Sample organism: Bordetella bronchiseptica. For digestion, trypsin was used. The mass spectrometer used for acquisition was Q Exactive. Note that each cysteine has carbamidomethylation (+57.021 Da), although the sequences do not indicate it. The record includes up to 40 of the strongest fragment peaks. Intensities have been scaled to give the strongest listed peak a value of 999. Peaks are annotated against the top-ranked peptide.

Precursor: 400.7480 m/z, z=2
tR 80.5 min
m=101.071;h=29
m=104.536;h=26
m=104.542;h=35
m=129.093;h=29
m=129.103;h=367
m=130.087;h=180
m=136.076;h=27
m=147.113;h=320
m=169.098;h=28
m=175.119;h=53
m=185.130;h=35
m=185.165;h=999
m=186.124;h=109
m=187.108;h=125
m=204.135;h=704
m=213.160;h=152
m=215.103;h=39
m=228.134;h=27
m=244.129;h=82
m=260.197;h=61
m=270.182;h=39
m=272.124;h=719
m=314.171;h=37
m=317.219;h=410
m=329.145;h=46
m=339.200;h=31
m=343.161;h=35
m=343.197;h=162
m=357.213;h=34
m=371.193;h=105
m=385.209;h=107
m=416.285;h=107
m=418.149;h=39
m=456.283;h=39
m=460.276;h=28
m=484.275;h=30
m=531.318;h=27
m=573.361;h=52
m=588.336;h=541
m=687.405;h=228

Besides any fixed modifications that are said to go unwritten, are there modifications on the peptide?
No reportable modification.

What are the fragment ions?
185.165 = a(2)+; 272.124 = int(VGD); 204.135 = y(2)+; 588.336 = y(6)+; 317.219 = y(3)+; 129.103 = y(1)-H2O+; 147.113 = y(1)+; 687.405 = y(7)+; 130.087 = y(1)-NH3+; 213.160 = b(2)+; 187.108 = y(2)-NH3+; 186.124 = y(2)-H2O+; 385.209 = b(4)+; 416.285 = y(4)+; 371.193 = int(VGDV); 270.182 = b(3)+; 456.283 = a(5)+; 215.103 = int(DV); 357.213 = a(4)+; 484.275 = b(5)+; 531.318 = y(5)+

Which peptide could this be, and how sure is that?
1. IVGDVIGK: confident

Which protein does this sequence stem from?
DNA gyrase subunit A (gyrA, A0ABR4RD27), residues 69 to 76.